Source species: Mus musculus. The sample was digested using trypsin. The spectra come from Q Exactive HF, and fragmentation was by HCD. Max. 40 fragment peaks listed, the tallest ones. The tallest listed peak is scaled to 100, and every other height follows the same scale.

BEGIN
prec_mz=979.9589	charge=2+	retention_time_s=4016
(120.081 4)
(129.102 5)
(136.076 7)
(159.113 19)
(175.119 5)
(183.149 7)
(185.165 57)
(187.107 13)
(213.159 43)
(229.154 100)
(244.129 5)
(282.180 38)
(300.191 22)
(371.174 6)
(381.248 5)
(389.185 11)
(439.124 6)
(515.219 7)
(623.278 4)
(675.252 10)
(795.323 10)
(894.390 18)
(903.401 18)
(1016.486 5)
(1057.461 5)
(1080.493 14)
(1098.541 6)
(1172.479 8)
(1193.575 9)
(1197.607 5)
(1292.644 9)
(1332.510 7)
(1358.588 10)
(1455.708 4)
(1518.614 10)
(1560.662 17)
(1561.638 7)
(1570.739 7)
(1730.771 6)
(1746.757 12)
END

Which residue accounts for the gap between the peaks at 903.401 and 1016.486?
The gap is 113.085, which matches leucine or isoleucine (L/I), residue mass 113.084.

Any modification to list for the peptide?
Yes, this peptide has carbamidomethylation on C15.

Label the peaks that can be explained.
| m/z | ion |
|---|---|
| 136.08 | imm(Y) |
| 159.11 | internal VS-CO |
| 185.17 | a2 |
| 187.11 | internal VS |
| 213.16 | b2 |
| 229.15 | y2 |
| 244.13 | internal SVG |
| 282.18 | b3-H2O |
| 300.19 | b3 |
| 371.17 | y3-H2O |
| 381.25 | b4-H2O |
| 389.19 | y3 |
| 439.12 | internal YDC[Carbamidomethyl] |
| 903.40 | y7 |
| 1016.49 | y8 |
| 1193.58 | b11 |
| 1292.64 | b12 |
| 1455.71 | b13 |
| 1560.66 | y13 |
| 1570.74 | b14 |
| 1730.77 | b15 |
| 1746.76 | y15 |

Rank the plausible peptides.
IVSVGDDQEIHVYDC[Carbamidomethyl]PI
Certainty: 99%
Runners-up: none close

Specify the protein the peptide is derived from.
Superkiller complex protein 8 (Skic8, Q9ERF3), residues 289 to 305.

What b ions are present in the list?
b2, b3, b11, b12, b13, b14 and b15.

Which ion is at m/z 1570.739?
The annotation at m/z 1570.739 is b14, which stands for the first 14 residues (IVSVGDDQEIHVYD), charge 1+.

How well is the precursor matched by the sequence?
Theoretical m/z 979.9618; mass error -3.0 ppm.